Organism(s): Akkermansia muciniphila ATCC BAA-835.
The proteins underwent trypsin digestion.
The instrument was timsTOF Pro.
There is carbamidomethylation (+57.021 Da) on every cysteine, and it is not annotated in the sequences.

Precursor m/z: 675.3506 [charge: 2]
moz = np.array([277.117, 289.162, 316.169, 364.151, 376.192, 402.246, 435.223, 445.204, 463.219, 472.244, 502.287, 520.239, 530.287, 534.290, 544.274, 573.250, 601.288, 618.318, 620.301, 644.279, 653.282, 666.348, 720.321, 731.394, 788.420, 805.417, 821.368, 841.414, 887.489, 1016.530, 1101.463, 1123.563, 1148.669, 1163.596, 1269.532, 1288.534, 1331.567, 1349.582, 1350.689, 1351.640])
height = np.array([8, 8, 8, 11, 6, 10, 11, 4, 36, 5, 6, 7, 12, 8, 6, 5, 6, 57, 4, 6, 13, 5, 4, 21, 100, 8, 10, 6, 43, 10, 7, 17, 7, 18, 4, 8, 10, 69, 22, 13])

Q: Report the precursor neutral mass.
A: The m/z less the proton mass (1.00728), all multiplied by 2, is 1348.687 Da.

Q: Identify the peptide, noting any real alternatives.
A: VSFEVGISELGGR - fairly high

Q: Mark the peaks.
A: 277.117 (FE internal) | 289.162 (y3) | 316.169 (b3-18) | 364.151 (SFE internal) | 402.246 (y4) | 435.223 (a4) | 445.204 (b4-18) | 463.219 (b4) | 544.274 (b5-18) | 601.288 (b6-18) | 618.318 (y6) | 666.348 (prec-18^2) | 731.394 (y7) | 788.420 (y8) | 887.489 (y9) | 1016.530 (y10) | 1163.596 (y11)

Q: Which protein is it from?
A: Ornithine carbamoyltransferase (arcB, B2UML6), residues 55 to 67.